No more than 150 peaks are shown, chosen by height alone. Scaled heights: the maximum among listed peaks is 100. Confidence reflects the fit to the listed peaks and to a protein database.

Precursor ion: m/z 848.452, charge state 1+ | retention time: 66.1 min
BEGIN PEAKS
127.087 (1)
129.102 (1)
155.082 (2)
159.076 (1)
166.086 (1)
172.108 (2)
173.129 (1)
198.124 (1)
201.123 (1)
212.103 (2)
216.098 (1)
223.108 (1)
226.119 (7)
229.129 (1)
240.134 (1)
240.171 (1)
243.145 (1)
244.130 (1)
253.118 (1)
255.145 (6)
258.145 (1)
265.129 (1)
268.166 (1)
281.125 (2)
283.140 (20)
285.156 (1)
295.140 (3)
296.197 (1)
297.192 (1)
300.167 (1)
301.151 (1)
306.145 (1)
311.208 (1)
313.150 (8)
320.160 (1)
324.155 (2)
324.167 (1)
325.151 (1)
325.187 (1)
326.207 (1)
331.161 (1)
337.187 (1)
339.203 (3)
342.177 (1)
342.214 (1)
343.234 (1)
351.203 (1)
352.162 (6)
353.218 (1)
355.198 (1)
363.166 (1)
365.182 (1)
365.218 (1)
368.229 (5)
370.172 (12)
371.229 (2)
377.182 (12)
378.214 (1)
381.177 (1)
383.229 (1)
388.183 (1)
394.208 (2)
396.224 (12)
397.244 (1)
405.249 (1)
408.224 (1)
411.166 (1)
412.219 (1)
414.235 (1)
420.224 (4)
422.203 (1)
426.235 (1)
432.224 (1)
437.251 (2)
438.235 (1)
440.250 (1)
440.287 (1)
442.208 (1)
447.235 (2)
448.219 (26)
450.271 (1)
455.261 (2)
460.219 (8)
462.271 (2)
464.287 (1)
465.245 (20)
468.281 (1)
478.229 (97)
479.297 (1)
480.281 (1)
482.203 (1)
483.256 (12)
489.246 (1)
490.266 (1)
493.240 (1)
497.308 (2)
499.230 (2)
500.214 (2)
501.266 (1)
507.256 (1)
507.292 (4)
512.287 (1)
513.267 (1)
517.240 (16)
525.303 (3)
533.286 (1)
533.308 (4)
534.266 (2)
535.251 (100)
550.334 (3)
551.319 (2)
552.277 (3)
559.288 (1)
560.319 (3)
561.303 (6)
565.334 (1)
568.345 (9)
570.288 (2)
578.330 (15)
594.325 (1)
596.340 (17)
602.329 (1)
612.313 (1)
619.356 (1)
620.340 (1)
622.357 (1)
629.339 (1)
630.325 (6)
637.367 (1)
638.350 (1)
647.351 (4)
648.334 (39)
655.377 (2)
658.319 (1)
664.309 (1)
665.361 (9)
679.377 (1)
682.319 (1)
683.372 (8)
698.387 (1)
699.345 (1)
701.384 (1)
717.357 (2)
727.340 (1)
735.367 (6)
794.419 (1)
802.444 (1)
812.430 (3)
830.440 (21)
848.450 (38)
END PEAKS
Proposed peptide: ISIGPGASF
Confidence: 99%
Other candidates: none in contention
Mods: none
Matched intensity: 68%
Bonds covered: 8 of 8
Assignments: y1 166.086, y2 253.118, y3 324.155, y4 381.177, y5 478.229, y6 535.251, y7 648.334, y8 735.367, b2 201.123, b4 371.229, b5 468.281, b6 525.303, b7 596.340, b8 683.372, y3-H2O 306.145, y4-H2O 363.166, y5-H2O 460.219, y6-H2O 517.240, y7-H2O 630.325, y8-H2O 717.357, b4-H2O 353.218, b5-H2O 450.271, b6-H2O 507.292, b7-H2O 578.330, b8-H2O 665.361, a2 173.129, a4 343.234, a5 440.287, a6 497.308, a7 568.345, a8 655.377, precursor-H2O 830.440, precursor 848.450, int. GP-CO 127.087, int. GP 155.082, int. AS 159.076, int. GPG 212.103, int. GAS 216.098, int. PGA 226.119, int. SIG-H2O 240.134, int. SIG 258.145, int. IGP 268.166, int. GPGA 283.140, int. PGAS 313.150, int. IGPG 325.187, int. SIGP 355.198

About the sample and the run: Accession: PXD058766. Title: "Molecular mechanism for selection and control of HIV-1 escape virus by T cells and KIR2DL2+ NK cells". Species in the dataset: Homo sapiens and Human immunodeficiency virus 1. The study examines how HLA-C*12:02-restricted CD8+ T cells select an HIV-1 Pol escape mutant (PolV472A) and how KIR2DL2+ NK cells recognise cells infected with it. HLA class I immunopeptidomes were profiled from CD4.221-C*12:02 cells infected with wild-type NL4-3 or the PolV472A mutant virus, each sample split into odd and even HPLC fraction pools. Recorded for this sample: strain: CD4.221-C*12:02; material: B lymphoblastoid cells; treatment: HIV-1 NL4-3 PolV472A infection; genotype: virus Pol V472A mutant; time: 3 days post infection; extract: HLA class I peptides (W6/32 immunoprecipitation); fraction: odd fraction pool. The peptides went into the measurement without being digested by a protease. Acquisition was done on Q Exactive HF.